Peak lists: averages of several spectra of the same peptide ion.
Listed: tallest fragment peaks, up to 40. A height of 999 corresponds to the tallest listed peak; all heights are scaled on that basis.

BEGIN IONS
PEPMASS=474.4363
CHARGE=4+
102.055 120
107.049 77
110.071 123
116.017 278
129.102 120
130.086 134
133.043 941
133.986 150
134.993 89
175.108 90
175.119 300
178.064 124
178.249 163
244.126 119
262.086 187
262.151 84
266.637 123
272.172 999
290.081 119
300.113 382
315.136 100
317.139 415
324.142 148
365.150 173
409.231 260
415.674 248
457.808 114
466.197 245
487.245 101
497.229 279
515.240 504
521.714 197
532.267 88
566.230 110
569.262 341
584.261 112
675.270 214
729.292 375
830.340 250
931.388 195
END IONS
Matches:
1. C[+57.0215]RPTC[+57.0215]C[+57.0215]ETTC[+57.0215]C[+57.0215]HPR | 99%
Molecular formula: C70H115N27O25S5
Backbone bonds with an ion: 10 of 13
Protein match: Keratin-associated protein 4-7 (KRTAP4-7, Q9BYR0)
Position in protein: 65-78
Organism: Homo sapiens
Annotation:
272.172: y2
133.043: a1
515.240: b4
317.139: b2
300.113: b2-NH3
729.292: y5
569.262: y4
175.119: y1
497.229: b4-H2O
409.231: y3
830.340: y6
415.674: y6++
466.197: y7++
675.270: b5
521.714: y8-H2O++
931.388: y7
262.086: int. TC[+57.0215]
365.150: y5++
110.071: H immonium
102.055: E immonium
290.081: int. C[+57.0215]E
487.245: a4

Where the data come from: Species: Homo sapiens. Note that fragmentation was by HCD.